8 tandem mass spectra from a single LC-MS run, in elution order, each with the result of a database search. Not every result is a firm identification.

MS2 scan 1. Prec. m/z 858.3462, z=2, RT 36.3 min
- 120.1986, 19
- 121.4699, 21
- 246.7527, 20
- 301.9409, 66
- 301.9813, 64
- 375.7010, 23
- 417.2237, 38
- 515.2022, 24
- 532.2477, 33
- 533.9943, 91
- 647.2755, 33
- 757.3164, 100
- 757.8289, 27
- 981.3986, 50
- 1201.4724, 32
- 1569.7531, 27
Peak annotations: {"y4": 417.2237, "y5": 532.2477, "y6": 647.2755, "y10": 981.3986, "y12": 1201.4724, "y15++": 757.3164, "b5": 515.2022}
Peptide: SDPSQGYGGGYN[+0.9840]DGQGR (90%)
Precursor error: -2.4 ppm | Matched intensity: 46% | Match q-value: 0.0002 | Observed mass: 1714.678 Da

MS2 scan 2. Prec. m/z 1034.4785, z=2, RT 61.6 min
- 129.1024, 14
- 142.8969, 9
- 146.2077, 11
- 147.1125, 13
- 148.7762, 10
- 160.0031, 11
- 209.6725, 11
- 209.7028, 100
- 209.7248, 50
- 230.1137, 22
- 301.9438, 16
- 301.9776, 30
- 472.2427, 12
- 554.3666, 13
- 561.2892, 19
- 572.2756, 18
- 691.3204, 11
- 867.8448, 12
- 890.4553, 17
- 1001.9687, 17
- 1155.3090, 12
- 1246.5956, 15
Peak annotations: {"y1": 147.1125, "y5": 561.2892, "y8": 890.4553, "y11": 1246.5956, "y1-H2O": 129.1024, "y4-H2O": 472.2427}
Peptide: DTEM[+15.9949]KEAQEVVTEADVEK isolated at M+1 (60%)
Observed mass: 2066.942 Da (M+1 peak)

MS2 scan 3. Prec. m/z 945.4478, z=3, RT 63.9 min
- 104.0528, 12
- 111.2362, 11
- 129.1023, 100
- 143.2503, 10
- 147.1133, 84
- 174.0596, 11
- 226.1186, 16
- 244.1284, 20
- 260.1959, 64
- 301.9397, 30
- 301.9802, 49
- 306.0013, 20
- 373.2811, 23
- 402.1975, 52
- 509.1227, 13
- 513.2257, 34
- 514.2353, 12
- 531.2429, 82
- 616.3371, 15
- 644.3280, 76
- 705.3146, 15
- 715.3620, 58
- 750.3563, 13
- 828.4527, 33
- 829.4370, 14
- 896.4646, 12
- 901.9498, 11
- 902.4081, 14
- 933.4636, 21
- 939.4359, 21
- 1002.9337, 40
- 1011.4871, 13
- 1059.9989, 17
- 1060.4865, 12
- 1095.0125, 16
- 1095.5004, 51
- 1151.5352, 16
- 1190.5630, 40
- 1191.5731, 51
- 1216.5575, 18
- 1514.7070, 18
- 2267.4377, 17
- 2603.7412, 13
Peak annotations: {"y1": 147.1133, "y2": 260.1959, "y3": 373.2811, "y18++": 1002.9337, "y20++": 1095.0125, "y21++": 1151.5352, "b4": 402.1975, "b5": 531.2429, "b6": 644.3280, "b7": 715.3620, "b8": 828.4527, "y1-H2O": 129.1023, "b5-H2O": 513.2257, "b18-H2O++": 902.4081, "internal DK": 244.1284, "immonium M": 104.0528}
Peptide: ASDKEIALDSASMSSAQEDHQEEILK isolated at M+2 (35%) or ASDKEIALDSASMSSAQEDHQ[+0.9840]EEILK isolated at M+1 (30%) or ASDKEIALDSASMSSAQ[+0.9840]EDHQEEILK isolated at M+1 (25%)
Either deamidation, or the instrument picked a heavier isotope.
Observed mass: 2833.322 Da (M+2 peak)

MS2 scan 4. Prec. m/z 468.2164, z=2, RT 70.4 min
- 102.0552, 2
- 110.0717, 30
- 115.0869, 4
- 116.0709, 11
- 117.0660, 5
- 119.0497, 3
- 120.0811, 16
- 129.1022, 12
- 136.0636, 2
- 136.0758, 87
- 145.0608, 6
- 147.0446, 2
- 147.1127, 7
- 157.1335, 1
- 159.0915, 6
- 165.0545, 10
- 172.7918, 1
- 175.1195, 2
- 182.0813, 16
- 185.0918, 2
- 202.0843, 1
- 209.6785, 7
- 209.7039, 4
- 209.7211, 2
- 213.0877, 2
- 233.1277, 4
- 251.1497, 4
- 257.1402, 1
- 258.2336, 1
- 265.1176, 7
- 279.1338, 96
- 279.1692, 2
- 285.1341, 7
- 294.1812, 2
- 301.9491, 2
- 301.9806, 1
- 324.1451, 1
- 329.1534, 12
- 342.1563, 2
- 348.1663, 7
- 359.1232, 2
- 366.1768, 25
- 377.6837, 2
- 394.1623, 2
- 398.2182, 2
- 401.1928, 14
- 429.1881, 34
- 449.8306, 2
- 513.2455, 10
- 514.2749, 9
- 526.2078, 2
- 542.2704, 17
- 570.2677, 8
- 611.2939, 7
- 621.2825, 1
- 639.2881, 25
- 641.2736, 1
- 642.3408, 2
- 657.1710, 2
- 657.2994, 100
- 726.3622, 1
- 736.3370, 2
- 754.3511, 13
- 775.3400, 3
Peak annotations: {"y1": 182.0813, "y2": 279.1338, "y3": 394.1623, "b2": 145.0608, "b4": 429.1881, "b5": 542.2704, "b6": 657.2994, "b6++": 329.1534, "b7": 754.3511, "b7++": 377.6837, "b6-H2O": 639.2881, "b7-H2O": 736.3370, "a2": 117.0660, "a4": 401.1928, "a5": 514.2749, "a7": 726.3622, "internal DP-CO": 185.0918, "internal DP": 213.0877, "internal HI": 251.1497, "internal FH-CO": 257.1402, "internal FH": 285.1341, "internal GFH": 342.1563, "internal HID": 366.1768, "internal FHI": 398.2182, "internal FHID": 513.2455, "immonium H": 110.0717, "immonium F": 120.0811, "immonium Y": 136.0758}
Peptide: SGFHIDPY (95%)
Precursor error: -0.3 ppm | Matched intensity: 80% | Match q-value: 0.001 | Observed mass: 934.418 Da | Termini: one end was not made by the enzyme

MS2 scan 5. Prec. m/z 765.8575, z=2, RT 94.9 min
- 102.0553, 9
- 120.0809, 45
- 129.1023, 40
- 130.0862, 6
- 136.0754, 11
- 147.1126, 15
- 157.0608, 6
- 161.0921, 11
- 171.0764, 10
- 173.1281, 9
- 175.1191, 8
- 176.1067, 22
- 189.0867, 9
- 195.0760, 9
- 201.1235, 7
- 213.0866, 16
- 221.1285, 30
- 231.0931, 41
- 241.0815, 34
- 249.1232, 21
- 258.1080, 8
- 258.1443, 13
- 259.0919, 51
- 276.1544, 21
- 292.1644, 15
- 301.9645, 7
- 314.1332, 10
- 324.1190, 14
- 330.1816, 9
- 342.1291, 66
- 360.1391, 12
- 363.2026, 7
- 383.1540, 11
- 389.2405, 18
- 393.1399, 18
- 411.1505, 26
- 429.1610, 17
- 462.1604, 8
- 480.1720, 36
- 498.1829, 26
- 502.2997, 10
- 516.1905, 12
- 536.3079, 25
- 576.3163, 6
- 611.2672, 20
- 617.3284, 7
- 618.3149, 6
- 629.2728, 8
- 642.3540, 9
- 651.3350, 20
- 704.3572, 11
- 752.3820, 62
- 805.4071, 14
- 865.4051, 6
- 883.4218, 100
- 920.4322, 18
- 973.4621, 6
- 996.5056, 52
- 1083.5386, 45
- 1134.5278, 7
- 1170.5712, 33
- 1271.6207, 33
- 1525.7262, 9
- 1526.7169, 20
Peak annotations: {"y1": 147.1126, "y2": 276.1544, "y3": 389.2405, "y4": 536.3079, "y5": 651.3350, "y6": 752.3820, "y7": 883.4218, "y8": 996.5056, "y9": 1083.5386, "y10": 1170.5712, "y11": 1271.6207, "b2": 259.0919, "b3": 360.1391, "y1-H2O": 129.1023, "y1-NH3": 130.0862, "y2-H2O": 258.1443, "y7-H2O": 865.4051, "b2-H2O": 241.0815, "b3-H2O": 342.1291, "b4-H2O": 429.1610, "b5-H2O": 516.1905, "b6-H2O": 629.2728, "a1": 102.0553, "internal TS-CO": 161.0921, "internal TS-H2O": 171.0764, "internal SL-CO": 173.1281, "internal TS": 189.0867, "internal SL": 201.1235, "immonium F": 120.0809}
Peptide: EETSSLMTDFLEK isolated at M+1 (99%)
Matched intensity: 61% | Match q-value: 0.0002 | Observed mass: 1529.700 Da (M+1 peak)

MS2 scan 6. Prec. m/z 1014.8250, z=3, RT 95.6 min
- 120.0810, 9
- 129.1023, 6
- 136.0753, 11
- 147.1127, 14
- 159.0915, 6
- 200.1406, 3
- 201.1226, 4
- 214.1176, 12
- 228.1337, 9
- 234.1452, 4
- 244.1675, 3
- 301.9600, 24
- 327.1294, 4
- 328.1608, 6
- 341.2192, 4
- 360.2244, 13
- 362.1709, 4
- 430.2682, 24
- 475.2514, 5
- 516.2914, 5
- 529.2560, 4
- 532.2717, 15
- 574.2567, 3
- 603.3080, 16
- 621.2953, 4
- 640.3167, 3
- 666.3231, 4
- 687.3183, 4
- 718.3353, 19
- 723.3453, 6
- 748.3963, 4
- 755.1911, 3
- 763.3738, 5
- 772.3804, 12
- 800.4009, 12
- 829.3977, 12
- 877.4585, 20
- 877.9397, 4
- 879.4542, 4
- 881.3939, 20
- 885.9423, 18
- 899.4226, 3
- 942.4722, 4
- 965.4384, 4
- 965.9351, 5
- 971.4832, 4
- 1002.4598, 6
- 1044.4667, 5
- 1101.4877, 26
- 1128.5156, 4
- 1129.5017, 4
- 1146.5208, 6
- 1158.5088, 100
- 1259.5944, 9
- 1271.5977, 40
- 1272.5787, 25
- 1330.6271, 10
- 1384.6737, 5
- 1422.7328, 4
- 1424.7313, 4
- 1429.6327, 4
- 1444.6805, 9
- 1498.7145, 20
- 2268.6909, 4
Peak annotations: {"y1": 147.1127, "y3": 360.2244, "y4": 475.2514, "y5": 532.2717, "y6": 603.3080, "y7": 718.3353, "y8": 881.3939, "y9": 1044.4667, "y10": 1101.4877, "y11": 1158.5088, "y12": 1271.5977, "y13": 1384.6737, "y14": 1498.7145, "b4": 529.2560, "b6": 687.3183, "b7": 800.4009, "b9": 1002.4598, "b11": 1146.5208, "b12": 1259.5944, "b13": 1330.6271, "b14": 1444.6805, "b15++": 772.3804, "b16++": 829.3977, "b17++": 885.9423, "b18++": 942.4722, "y1-H2O": 129.1023, "b11-H2O": 1128.5156, "b11-NH3": 1129.5017, "b12-H2O++": 621.2953, "b15-H2O++": 763.3738, "internal NL-CO": 200.1406, "internal LS": 201.1226, "internal NV": 214.1176, "internal NL": 228.1337, "internal NVN": 328.1608, "internal NLI": 341.2192, "immonium Y": 136.0753, "immonium W": 159.0915}
Peptide: WRADSALSDGSLANVNLIGGYYDAGDNVK isolated at M+1 (99%)
Matched intensity: 72% | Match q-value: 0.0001 | Observed mass: 3041.453 Da (M+1 peak)

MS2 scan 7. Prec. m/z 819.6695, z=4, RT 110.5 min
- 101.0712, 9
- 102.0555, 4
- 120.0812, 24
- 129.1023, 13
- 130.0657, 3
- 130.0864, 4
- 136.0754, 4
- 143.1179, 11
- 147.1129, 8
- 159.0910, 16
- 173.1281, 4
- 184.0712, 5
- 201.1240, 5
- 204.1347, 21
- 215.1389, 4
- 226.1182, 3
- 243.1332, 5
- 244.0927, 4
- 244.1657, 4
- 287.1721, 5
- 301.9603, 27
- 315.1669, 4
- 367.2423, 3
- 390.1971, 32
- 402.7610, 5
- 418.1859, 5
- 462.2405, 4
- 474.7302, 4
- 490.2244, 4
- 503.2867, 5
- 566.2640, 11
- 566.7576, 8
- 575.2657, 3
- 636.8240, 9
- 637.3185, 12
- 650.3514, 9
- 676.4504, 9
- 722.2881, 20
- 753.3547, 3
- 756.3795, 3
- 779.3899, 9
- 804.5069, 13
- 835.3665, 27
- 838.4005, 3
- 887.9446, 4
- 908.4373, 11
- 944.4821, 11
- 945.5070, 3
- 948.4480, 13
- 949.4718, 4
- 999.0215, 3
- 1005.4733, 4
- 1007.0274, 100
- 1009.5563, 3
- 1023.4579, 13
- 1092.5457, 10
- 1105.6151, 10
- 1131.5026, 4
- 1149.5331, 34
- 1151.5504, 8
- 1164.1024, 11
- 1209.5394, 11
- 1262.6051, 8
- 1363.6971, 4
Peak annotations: {"y1": 147.1129, "y2": 204.1347, "y4": 390.1971, "y5": 503.2867, "y6": 650.3514, "y7": 779.3899, "y8": 908.4373, "y9": 1023.4579, "y10": 1209.5394, "y17++": 1007.0274, "y21++": 1164.1024, "y25+++": 944.4821, "b3": 315.1669, "b6": 722.2881, "b7": 835.3665, "b7++": 418.1859, "b8": 948.4480, "b8++": 474.7302, "b9": 1005.4733, "b11": 1149.5331, "b11++": 575.2657, "b12": 1262.6051, "y1-H2O": 129.1023, "y1-NH3": 130.0864, "b11-H2O": 1131.5026, "b11-H2O++": 566.2640, "b11-NH3++": 566.7576, "a3": 287.1721, "internal GEG": 244.0927, "internal PIR": 367.2423, "internal PIRPVI": 676.4504, "immonium Q": 101.0712, "immonium E": 102.0555, "immonium F": 120.0812, "immonium W": 159.0910}
Peptide: KADEM[+15.9949]MLIGSGIPIRPVIQWDEEFIGEGK isolated at M+1 (55%) or KADEMM[+15.9949]LIGSGIPIRPVIQWDEEFIGEGK isolated at M+1 (45%)
Localization is not certain.
Observed mass: 3274.649 Da (M+1 peak)

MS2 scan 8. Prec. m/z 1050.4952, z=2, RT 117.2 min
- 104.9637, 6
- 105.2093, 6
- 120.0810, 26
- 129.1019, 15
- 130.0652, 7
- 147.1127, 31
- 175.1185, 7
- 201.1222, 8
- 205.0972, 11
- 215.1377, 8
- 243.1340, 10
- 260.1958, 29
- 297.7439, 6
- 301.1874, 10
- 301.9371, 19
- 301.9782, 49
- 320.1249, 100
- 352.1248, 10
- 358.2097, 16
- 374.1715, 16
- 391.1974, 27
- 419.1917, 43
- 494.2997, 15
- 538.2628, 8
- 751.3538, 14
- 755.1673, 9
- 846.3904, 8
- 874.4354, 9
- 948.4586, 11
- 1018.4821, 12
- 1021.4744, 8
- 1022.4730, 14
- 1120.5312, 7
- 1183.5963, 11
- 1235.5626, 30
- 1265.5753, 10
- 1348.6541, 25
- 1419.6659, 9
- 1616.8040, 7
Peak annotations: {"y1": 147.1127, "y2": 260.1958, "y4": 494.2997, "y7": 874.4354, "y8": 1021.4744, "y9": 1120.5312, "y10": 1235.5626, "y11": 1348.6541, "y12": 1419.6659, "b2": 205.0972, "b3": 320.1249, "b4": 419.1917, "b7": 751.3538, "y1-H2O": 129.1019, "y14-CH4SO": 1616.8040, "a4": 391.1974, "immonium F": 120.0810, "y8 isotope": 1022.4730}
Peptide: GFDVFNALDVM[+15.9949]HNESFLK isolated at M+1 (50%) or GFDVFN[+0.9840]ALDVM[+15.9949]HNESFLK (45%)
Either deamidation, or the instrument picked a heavier isotope.
Species: Arabidopsis thaliana | Observed mass: 2098.976 Da (M+1 peak)

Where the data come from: organism=Arabidopsis thaliana. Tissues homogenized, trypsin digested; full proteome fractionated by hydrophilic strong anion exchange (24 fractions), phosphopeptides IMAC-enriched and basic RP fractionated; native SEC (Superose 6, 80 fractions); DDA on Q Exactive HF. Recorded for this sample: strain: Columbia-0; genotype: wild type. Digestion protease: trypsin. Measured on Q Exactive HF (HCD).